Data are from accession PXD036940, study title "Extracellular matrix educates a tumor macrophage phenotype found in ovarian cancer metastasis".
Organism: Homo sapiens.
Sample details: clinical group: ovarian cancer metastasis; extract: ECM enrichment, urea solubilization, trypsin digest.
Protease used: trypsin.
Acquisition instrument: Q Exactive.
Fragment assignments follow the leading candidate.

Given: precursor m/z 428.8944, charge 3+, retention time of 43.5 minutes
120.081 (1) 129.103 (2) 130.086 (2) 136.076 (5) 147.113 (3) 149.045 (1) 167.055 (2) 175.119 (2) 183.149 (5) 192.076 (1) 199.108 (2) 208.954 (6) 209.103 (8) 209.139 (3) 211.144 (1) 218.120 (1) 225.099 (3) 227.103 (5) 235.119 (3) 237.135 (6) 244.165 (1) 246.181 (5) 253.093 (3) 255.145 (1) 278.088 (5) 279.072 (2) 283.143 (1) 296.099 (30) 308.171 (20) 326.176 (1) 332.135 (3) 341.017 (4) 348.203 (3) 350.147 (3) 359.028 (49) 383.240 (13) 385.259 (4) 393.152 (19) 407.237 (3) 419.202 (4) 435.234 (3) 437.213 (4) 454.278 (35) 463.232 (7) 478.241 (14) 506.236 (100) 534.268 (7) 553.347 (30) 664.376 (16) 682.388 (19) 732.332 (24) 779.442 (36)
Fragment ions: b4+ (506.236); y7+ (779.442); y4+ (454.278); b2+ (296.099); y5+ (553.347); b6+ (732.332); VAH internal (308.171); y6+ (682.388); b3+ (393.152); y6-H2O+ (664.376); a4+ (478.241); y3+ (383.240); AH internal (209.103); PEVAH internal (534.268); HV internal (237.135); y2+ (246.181); b2-H2O+ (278.088); PE internal (227.103); PL-CO internal (183.149); EVAH internal (437.213); HV-CO internal (209.139); HPL internal (348.203); HP internal (235.119); y1+ (147.113); VAHV internal (407.237); y1-NH3+ (130.086); y1-H2O+ (129.103); PE-CO internal (199.108); PL internal (211.144)
Peptide call: [Carbamyl]-DHPLPEVAHVK 0.85
Modified residues: carbamylation on the N-terminus | Residues whose order the peaks leave open: D1-H2